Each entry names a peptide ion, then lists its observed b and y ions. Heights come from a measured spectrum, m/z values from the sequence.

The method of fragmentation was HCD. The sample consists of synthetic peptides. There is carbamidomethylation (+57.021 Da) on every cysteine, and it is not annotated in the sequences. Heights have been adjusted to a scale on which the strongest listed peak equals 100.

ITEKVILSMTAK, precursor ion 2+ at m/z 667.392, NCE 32
1220.692=7 y(11)
1119.644=28 y(10)
1116.633=4 b(10)
1015.586=4 b(9)
990.602=34 y(9)
884.545=9 b(8)
862.507=94 y(8)
797.513=8 b(7)
763.438=100 y(7)
684.429=16 b(6)
650.354=47 y(6)
610.850=48 y(11)²⁺
571.345=39 b(5)
560.326=11 y(10)²⁺
537.270=38 y(5)
495.804=26 y(9)²⁺
472.277=14 b(4)
450.238=13 y(4)
344.182=8 b(3)
319.198=23 y(3)
218.150=20 y(2)
215.139=23 b(2)
147.113=33 y(1)

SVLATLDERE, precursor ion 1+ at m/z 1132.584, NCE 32
985.531=8 b(9)
946.484=1 y(8)
833.400=2 y(7)
762.363=2 y(6)
700.388=2 b(7)
661.315=2 y(5)
548.231=5 y(4)
472.277=5 b(5)
433.204=100 y(3)
371.229=8 b(4)
304.162=38 y(2)
300.192=15 b(3)
187.108=8 b(2)
148.060=1 y(1)

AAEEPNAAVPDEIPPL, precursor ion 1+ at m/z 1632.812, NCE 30
1307.611=4 b(13)
1194.527=3 b(12)
879.482=2 y(8)
853.405=39 b(9)
780.414=10 y(7)
754.337=24 b(8)
683.299=13 b(7)
612.262=7 b(6)
498.219=1 b(5)
439.292=2 y(4)
401.167=5 b(4)
326.207=100 y(3)
272.124=2 b(3)
229.155=14 y(2)

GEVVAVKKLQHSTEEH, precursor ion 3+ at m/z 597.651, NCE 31
1108.538=5 y(9)
980.443=9 y(8)
867.359=4 y(7)
818.439=16 b(15)²⁺
802.941=23 y(14)²⁺
753.917=55 b(14)²⁺
753.407=67 y(13)²⁺
739.301=15 y(6)
703.873=100 y(12)²⁺
668.354=33 y(11)²⁺
638.872=2 b(12)²⁺
618.820=32 y(10)²⁺
602.242=18 y(5)
595.356=7 b(11)²⁺
554.773=10 y(9)²⁺
515.210=7 y(4)
490.725=4 y(8)²⁺
456.245=11 b(5)
414.162=3 y(3)
385.208=9 b(4)
370.154=9 y(6)²⁺
286.140=68 b(3)
285.119=15 y(2)
258.108=8 y(4)²⁺
187.071=59 b(2)
156.077=83 y(1)

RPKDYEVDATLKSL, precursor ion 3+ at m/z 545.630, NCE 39
1288.653=3 b(11)
1175.569=5 b(10)
1074.521=5 b(9)
1003.484=20 b(8)
888.457=7 b(7)
846.493=2 y(8)
789.389=90 b(6)
747.425=17 y(7)
660.346=25 b(5)
561.361=14 y(5)
537.764=4 b(9)²⁺
502.246=18 b(8)²⁺
497.283=100 b(4)
460.313=19 y(4)
444.732=12 b(7)²⁺
395.198=27 b(6)²⁺
382.256=22 b(3)
347.229=76 y(3)
330.677=13 b(5)²⁺
254.161=46 b(2)
249.145=12 b(4)²⁺
219.134=46 y(2)
132.102=33 y(1)

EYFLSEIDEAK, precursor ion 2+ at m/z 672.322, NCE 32
1051.531=33 y(9)
904.462=43 y(8)
791.378=100 y(7)
704.346=20 y(6)
640.298=11 b(5)
575.304=16 y(5)
553.266=3 b(4)
462.219=19 y(4)
440.182=12 b(3)
347.193=10 y(3)
293.113=40 b(2)
218.150=14 y(2)
147.113=6 y(1)

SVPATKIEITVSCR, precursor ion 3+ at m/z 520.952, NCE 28
977.508=8 y(8)
864.424=9 y(7)
735.382=6 y(6)
687.874=100 y(12)²⁺
639.348=15 y(11)²⁺
622.298=19 y(5)
603.829=15 y(10)²⁺
553.305=4 y(9)²⁺
521.250=28 y(4)
520.803=11 b(10)²⁺
422.182=19 y(3)
311.652=2 y(5)²⁺
187.108=17 b(2)
175.119=2 y(1)